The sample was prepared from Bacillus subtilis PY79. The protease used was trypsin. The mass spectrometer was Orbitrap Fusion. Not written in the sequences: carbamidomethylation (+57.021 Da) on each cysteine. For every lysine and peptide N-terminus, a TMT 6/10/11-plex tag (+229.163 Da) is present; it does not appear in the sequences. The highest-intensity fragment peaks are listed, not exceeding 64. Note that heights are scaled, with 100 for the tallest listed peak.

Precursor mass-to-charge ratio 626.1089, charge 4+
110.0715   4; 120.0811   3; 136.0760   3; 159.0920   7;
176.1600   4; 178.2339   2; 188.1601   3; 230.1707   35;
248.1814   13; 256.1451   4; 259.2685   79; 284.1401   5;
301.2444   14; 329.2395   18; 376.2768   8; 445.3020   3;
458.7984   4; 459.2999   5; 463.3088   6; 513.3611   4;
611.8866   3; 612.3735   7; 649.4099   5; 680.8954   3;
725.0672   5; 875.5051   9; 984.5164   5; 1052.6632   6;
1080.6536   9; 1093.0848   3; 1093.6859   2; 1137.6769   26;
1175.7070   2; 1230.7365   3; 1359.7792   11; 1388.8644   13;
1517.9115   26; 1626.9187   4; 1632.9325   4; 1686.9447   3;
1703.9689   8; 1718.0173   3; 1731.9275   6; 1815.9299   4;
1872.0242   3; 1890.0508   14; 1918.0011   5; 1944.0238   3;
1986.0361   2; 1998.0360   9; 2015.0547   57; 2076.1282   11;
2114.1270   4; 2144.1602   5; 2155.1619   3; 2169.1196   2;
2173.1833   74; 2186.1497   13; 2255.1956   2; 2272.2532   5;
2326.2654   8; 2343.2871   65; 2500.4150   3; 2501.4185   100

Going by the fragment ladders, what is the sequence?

The precursor ion (m/z 626.1089, charge 4+) has a neutral mass of 2500.406 Da.

y ladder from the C-terminus, baseline water + proton = 19.018:
y1 376.2768: +357.2590 = K(+229.16)
y2 463.3088: +87.0320 = S
y4 649.4099: +186.1011 = a gap consistent with S + V
y6 875.5051: +226.0952 = a gap consistent with E + P
y8 1388.8644: +513.3593 = a gap consistent with K(+229.16) + R
y9 1517.9115: +129.0471 = E
y10 1632.9325: +115.0210 = D
y11 1703.9689: +71.0364 = A
y12 1890.0508: +186.0819 = W
y13 2076.1282: +186.0774 = W
y14 2173.1833: +97.0551 = P
From the end of the y ladder to the whole peptide (MH+): 328.23 = V with the terminal +229.16

For the b series, read from the N-terminus and start from a proton (1.007):
b1 329.2395: +328.2322 = V with the terminal +229.16
b3 612.3735: +283.1340 = a gap consistent with P + W
b? 984.5164: +372.1429 = maybe W + W
b? 1626.9187: +642.4023 = an unassigned stretch

Together the steps give VPWWADE<513.3593><226.0952><186.1011>SK, with each open stretch written as its mass.

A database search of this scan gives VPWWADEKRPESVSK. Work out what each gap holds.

The gap of 513.3593 is K[+229.1629]R, calculated 513.359.
The gap of 226.0952 is PE, calculated 226.095.
The gap of 186.1011 is SV, calculated 186.100.
Peptide mass: 2500.405 Da (calculated).

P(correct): 99%
Peak labels:
- precursor, 2501.4185
- y14, 2173.1833
- tag ion, 230.1707
- y9, 1517.9115
- b1, 329.2395
- y12, 1890.0508
- a1, 301.2444
- y8, 1388.8644
- y13, 2076.1282
- y6, 875.5051
- y11, 1703.9689
- y1, 376.2768
- b3, 612.3735
- immonium W, 159.0920
- y2, 463.3088
- y14+++, 725.0672
- y4, 649.4099
- b6, 984.5164
- y10, 1632.9325
- b9, 1626.9187
- y2-H2O, 445.3020
- y11-NH3, 1686.9447
- y14-H2O, 2155.1619